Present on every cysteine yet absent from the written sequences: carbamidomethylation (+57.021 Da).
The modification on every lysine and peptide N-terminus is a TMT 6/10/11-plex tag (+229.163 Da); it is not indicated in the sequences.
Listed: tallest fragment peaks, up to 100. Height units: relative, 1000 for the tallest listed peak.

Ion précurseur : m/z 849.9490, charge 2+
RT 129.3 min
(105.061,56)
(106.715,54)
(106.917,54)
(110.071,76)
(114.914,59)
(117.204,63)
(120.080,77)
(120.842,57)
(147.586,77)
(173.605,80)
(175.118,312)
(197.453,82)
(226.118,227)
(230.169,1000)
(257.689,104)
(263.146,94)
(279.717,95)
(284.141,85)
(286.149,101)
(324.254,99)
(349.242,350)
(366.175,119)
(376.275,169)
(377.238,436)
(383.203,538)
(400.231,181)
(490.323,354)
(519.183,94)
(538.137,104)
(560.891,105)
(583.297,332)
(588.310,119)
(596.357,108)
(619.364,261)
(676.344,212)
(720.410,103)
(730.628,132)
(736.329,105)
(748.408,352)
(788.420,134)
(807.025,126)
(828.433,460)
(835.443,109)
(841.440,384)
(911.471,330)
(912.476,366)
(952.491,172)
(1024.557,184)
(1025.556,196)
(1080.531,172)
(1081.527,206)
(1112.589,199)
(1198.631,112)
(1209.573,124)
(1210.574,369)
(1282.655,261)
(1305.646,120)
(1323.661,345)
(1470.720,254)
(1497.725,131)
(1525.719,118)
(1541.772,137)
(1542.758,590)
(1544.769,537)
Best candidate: FLEEYLSSTPQR
Est. probability: 0.99
Could also be: none close
PTMs: only the fixed ones; Chemical formula: C74[13C]4H120N17[15N]O24; Calculated monoisotopic mass: 1697.8827 Da; Error: +0.4 ppm; Cleavages seen: 9 of 11; Protein: Dolichyl-diphosphooligosaccharide--protein glycosyltransferase subunit DAD1 (DAD1, A0ABI7YVW9); Protein's organism: Felis catus; Order taken from the database: S8-T9, P10-Q11
Annotation: 175.12 -> y1 | 400.23 -> y3 | 588.31 -> y5 | 788.42 -> y7 | 1080.53 -> y9 | 1209.57 -> y10 | 377.24 -> b1 | 490.32 -> b2 | 619.36 -> b3 | 748.41 -> b4 | 911.47 -> b5 | 1024.56 -> b6 | 286.15 -> y2-NH3 | 383.20 -> y3-NH3 | 349.24 -> a1 | 720.41 -> a4 | 841.44 -> p-NH3²⁺ | 120.08 -> immonium F | 230.17 -> cleaved tag | 912.48 -> b5 13C | 1025.56 -> b6 13C | 1081.53 -> y9 13C

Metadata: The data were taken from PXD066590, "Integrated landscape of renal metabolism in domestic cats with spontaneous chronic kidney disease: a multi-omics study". Sample: Felis catus. Experimental condition: material: kidney cortex. Digestion enzyme: trypsin. MS used: Orbitrap Fusion Lumos.